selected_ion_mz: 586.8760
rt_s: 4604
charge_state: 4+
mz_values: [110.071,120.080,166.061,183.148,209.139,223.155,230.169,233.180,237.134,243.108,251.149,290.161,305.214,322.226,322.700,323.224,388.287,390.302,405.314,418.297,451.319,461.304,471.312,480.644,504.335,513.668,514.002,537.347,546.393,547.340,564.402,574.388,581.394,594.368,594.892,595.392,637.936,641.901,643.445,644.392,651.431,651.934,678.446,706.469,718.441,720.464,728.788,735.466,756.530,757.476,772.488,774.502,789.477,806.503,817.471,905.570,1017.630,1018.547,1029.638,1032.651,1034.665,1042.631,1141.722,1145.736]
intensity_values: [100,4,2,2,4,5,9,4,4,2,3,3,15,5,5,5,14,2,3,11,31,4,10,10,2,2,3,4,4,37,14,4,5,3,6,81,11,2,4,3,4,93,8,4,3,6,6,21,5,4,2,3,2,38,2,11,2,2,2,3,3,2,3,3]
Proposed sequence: [TMTpro]-LEPLK[TMTpro]LHVAGNLK[TMTpro]
Conf.: 99%
Modified residues: a TMTpro tag on the N-terminus, a TMTpro tag on K5 and a TMTpro tag on K13 | Chemical formula: C90[13C]21H189N21[15N]6O26 | Calculated monoisotopic mass: 2343.4824 Da | Mass error: -3.2 ppm | Cleavages seen: 12 of 12 | Organism: Homo sapiens | Precursor neutral mass: 2343.475 Da
Peaks accounted for: 110.071 = Imm-H, 651.934 = b6++, 595.392 = b5++, 806.503 = y5, 547.340 = b2, 451.319 = y1, 735.466 = y4, 305.214 = intact tag, 564.402 = y2, 905.570 = y6, 418.297 = b1, 480.644 = b7+++, 678.446 = y3, 720.464 = b7++, 223.155 = int(LH-CO), 756.530 = int(PLK[TMTpro]L), 643.445 = int(PLK[TMTpro]), 757.476 = b4, 209.139 = int(HV-CO), 537.347 = b9+++, 237.134 = int(HV), 546.393 = y2-H2O, 594.368 = b11+++, 251.149 = int(LH), 514.002 = b8+++ isotope, 718.441 = y4-NH3, 644.392 = b3, 789.477 = y5-NH3, 390.302 = a1, 513.668 = b8+++, 243.108 = int(AGN), 1042.631 = y7, 772.488 = int(EPLK[TMTpro])

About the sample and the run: Sample organism: Homo sapiens. Digestion of the proteins employed trypsin. Instrument: Orbitrap Exploris 480, HCD.